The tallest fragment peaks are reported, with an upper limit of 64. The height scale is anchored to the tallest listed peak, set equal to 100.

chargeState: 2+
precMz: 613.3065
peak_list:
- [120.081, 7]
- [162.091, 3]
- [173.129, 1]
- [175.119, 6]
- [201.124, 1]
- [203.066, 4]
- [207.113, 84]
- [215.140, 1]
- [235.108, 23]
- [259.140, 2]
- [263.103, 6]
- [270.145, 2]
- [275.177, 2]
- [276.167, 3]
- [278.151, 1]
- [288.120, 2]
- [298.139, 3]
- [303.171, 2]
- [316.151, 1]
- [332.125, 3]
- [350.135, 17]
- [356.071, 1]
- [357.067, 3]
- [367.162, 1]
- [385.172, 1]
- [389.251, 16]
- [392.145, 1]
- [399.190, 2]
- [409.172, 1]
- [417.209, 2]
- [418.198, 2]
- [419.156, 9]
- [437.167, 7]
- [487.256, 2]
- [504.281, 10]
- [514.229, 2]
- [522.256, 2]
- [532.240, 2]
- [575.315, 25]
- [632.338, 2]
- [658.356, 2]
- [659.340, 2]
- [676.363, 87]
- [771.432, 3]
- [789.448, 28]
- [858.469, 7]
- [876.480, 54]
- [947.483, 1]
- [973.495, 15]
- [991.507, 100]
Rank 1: SFDSLTADLTR
Estimated confidence: high
PTMs: none; Chemical formula: C52H84N14O20; Monoisotopic mass: 1224.5986 Da; Error: -0.2 ppm; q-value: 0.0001
Ions assigned:
y1: 175.12
y2: 276.17
y3: 389.25
y4: 504.28
y5: 575.32
y6: 676.36
y7: 789.45
y8: 876.48
y9: 991.51
b2: 235.11
b3: 350.14
b4: 437.17
y2-NH3: 259.14
y4-NH3: 487.26
y6-H2O: 658.36
y6-NH3: 659.34
y7-H2O: 771.43
y8-H2O: 858.47
y9-H2O: 973.50
b3-H2O: 332.13
b4-H2O: 419.16
b5-H2O: 532.24
a2: 207.11
a4: 409.17
SL-CO internal: 173.13
SL internal: 201.12
DS internal: 203.07
LT internal: 215.14
FD internal: 263.10
TAD internal: 288.12
DSL-H2O internal: 298.14
DSL internal: 316.15
imm. F: 120.08

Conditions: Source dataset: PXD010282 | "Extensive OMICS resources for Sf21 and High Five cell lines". The study covers Spodoptera frugiperda and Trichoplusia ni. Conditions of this sample: strain: High Five; material: cells; extract: tryptic peptides, high pH reversed-phase prefractionated; method: MaxQuant Andromeda peak list, HCD FTMS. Enzyme: trypsin. Fragment peaks have been charge-reduced to 1+ wherever their charge could be determined.